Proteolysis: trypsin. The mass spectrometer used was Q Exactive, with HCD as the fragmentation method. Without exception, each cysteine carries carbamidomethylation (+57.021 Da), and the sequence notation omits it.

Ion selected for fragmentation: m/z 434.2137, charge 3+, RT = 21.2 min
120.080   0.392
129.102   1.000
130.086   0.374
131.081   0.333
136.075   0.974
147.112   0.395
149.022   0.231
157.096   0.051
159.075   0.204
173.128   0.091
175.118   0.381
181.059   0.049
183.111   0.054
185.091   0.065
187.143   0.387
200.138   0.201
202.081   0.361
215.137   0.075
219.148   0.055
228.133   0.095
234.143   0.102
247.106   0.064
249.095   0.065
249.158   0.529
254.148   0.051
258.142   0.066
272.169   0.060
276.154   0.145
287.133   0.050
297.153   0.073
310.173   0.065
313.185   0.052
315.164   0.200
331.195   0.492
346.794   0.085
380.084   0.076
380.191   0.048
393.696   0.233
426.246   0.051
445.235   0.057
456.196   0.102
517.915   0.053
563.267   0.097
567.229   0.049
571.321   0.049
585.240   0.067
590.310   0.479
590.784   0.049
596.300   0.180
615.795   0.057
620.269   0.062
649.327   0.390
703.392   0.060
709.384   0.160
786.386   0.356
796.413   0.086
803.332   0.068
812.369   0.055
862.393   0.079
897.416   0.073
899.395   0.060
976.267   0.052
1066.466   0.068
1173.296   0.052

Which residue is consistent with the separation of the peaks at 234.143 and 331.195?
It works out to 97.052, which fits proline (P) (residue mass 97.053).

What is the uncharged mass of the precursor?
With 1.00728 as the proton mass, (m/z − 1.00728) × 3 = 1299.619 Da.

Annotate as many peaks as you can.
- 147.112: y(1)
- 234.143: y(2)
- 331.195: y(3)
- 445.235: y(4)
- 649.327: y(6)
- 786.386: y(7)
- 393.696: y(7)^2
- 159.075: b(2)
- 129.102: y(1)-H2O
- 130.086: y(1)-NH3
- 313.185: y(3)-H2O
- 157.096: y(3)-H2O^2
- 897.416: y(8)-H2O
- 563.267: y(10)-NH3^2
- 131.081: a(2)
- 297.153: int(SNL-H2O)
- 315.164: int(SNL)
- 380.191: int(LEH)
- 456.196: int(HGFN)
- 120.080: imm. F

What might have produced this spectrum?
ASNLEHGFNPSK
Confidence: high, 99%
Other candidates: none